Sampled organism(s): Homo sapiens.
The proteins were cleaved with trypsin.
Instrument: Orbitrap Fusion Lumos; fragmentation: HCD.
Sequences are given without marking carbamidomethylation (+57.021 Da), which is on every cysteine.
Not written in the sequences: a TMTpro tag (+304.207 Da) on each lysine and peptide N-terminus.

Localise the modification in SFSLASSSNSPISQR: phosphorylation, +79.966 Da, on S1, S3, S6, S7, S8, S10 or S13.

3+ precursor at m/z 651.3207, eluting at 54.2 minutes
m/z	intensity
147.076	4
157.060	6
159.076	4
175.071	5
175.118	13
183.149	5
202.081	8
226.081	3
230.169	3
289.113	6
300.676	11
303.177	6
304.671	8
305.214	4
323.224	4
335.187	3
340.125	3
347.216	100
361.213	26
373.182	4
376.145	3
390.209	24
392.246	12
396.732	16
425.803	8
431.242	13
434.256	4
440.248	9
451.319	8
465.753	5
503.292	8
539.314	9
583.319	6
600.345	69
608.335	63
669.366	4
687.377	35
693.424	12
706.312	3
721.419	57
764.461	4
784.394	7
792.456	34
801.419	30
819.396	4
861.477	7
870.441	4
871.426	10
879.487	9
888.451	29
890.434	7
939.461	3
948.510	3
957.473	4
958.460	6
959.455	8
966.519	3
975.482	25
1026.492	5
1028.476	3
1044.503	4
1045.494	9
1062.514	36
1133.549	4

The residue carrying it is S3: SFS(ph)LASSSNSPISQR. S3, not S1, is consistent with b1 at 392.246 and b2 at 539.314. Evidence: b5 at 890.434, y10 at 1062.514 and y11 at 1133.549. Fits S3. Does not fit S6. The fragment evidence, b5 at 890.434, y9 at 975.482 and y10 at 1062.514, agrees with S3 but not with S7.

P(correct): 99%
Interpreted peaks: y1 at 175.118, y2 at 303.177, y3 at 390.209, y4 at 503.292, y5 at 600.345, y5(2+) at 300.676, y6 at 687.377, y7 at 801.419, y8 at 888.451, y9 at 975.482, y10 at 1062.514, y11 at 1133.549, b1 at 392.246, b2 at 539.314, b3 at 706.312, b4 at 819.396, b5 at 890.434, y3-NH3 at 373.182, y5-NH3 at 583.319, y6-H2O at 669.366, y6-H2O(2+) at 335.187, y7-NH3 at 784.394, y8-H2O at 870.441, y8-NH3 at 871.426, y9-H2O at 957.473, y9-NH3 at 958.460, y10-H2O at 1044.503, y10-NH3 at 1045.494, b3-H3PO4 at 608.335, b4-H3PO4 at 721.419, b5-H3PO4 at 792.456, b6-H3PO4 at 879.487, b6-H2O at 959.455, b7-H3PO4 at 966.519, internal SS-CO at 147.076, internal SS-H2O at 157.060, internal AS at 159.076, internal SS at 175.071, internal SN at 202.081, internal SSN at 289.113, internal SSSN at 376.145, tag ion at 305.214